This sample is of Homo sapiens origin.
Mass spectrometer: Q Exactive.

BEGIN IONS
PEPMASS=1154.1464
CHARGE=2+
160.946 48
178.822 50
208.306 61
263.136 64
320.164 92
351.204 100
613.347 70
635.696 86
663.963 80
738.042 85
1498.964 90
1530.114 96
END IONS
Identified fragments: -
Possible peptides: unknown
Measured neutral mass: 2306.278 Da